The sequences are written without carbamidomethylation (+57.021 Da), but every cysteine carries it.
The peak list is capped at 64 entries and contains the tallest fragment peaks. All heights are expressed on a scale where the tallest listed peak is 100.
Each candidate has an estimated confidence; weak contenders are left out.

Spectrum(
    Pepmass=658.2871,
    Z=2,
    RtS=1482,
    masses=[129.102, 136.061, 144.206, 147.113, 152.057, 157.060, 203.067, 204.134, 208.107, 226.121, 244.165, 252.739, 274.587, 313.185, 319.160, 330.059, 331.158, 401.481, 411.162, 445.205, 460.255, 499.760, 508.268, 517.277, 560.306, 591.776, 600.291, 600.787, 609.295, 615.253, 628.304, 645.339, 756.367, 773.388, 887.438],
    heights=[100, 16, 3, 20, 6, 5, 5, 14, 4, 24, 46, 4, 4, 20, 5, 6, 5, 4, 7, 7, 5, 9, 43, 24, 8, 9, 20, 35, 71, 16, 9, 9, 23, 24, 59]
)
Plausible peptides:
1. SDKNQQGFS[+79.9663]PK (99%)
Molecular formula: C52H83N16O22P
Calculated mass: 1314.5605 Da
Intensity explained: 69%
Cleavages seen: 7 of 10
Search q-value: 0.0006
Measured neutral mass: 1314.560 Da
Assignments: 147.113 -> y1, 244.165 -> y2, 411.162 -> y3, 615.253 -> y5, 203.067 -> b2, 331.158 -> b3, 445.205 -> b4, 129.102 -> y1-H2O, 313.185 -> y3-H3PO4, 460.255 -> y4-H3PO4, 517.277 -> y5-H3PO4, 645.339 -> y6-H3PO4, 773.388 -> y7-H3PO4, 887.438 -> y8-H3PO4, 508.268 -> y9-H3PO4++, 609.295 -> parent-H3PO4++

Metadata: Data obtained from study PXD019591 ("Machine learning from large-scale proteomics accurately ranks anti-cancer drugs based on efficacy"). Sample species: Homo sapiens. Proteomic and phosphoproteomic profiling of a panel of AML, esophageal and hepatocellular carcinoma cell lines, each grown in three independent cultures, to train a machine learning model that ranks anti-cancer drugs by efficacy. Runs are basal profiles without drug treatment. Urea lysis, trypsin digestion, Oasis HLB desalting, TiO2 phosphopeptide enrichment; LC-MS/MS on Dionex UltiMate 3000 with Q Exactive Plus, 60 min gradient, data-dependent HCD acquisition. Conditions of this sample: material: cancer cell line. Digestion protease: trypsin. Data acquired on Q Exactive Plus.